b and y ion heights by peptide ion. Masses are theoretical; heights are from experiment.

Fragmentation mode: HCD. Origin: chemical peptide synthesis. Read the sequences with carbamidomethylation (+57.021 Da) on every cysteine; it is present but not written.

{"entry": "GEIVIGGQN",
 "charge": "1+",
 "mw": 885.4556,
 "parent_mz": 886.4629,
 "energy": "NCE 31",
 "mz": [187.071,261.119,300.155,318.141,375.162,399.224,488.246,512.308,569.329,587.315,754.409],
 "intensity": [13,9,100,7,11,71,27,8,2,7,2],
 "ann": ["b2","y2","b3","y3","y4","b4","y5","b5","b6","y6","b8"]}

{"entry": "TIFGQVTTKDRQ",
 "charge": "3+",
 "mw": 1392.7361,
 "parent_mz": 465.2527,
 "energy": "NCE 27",
 "mz": [215.139,303.178,418.204,424.235,488.265,516.775,546.299,590.309,646.852,647.347,748.395,847.463,848.451],
 "intensity": [16,3,2,2,3,17,2,100,2,5,9,4,1],
 "ann": ["b2","y2","y3","y7^2+","y8^2+","y9^2+","y4","y10^2+","y11^2+","y5","y6","y7","b8"]}

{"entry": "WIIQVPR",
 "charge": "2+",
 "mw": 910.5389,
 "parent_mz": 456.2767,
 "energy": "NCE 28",
 "mz": [272.172,300.171,306.695,371.240,413.255,499.299,612.383,725.467],
 "intensity": [68,20,4,8,2,27,100,24],
 "ann": ["y2","b2","y5^2+","y3","b3","y4","y5","y6"]}

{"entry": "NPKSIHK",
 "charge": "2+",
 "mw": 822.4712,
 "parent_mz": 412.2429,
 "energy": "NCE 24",
 "mz": [147.113,212.103,284.172,306.695,339.190,355.221,484.288,540.314,612.383,677.373,709.436],
 "intensity": [59,7,10,31,13,100,33,5,18,33,22],
 "ann": ["y1","b2","y2","y5^2+","b6^2+","y6^2+","y4","b5","y5","b6","y6"]}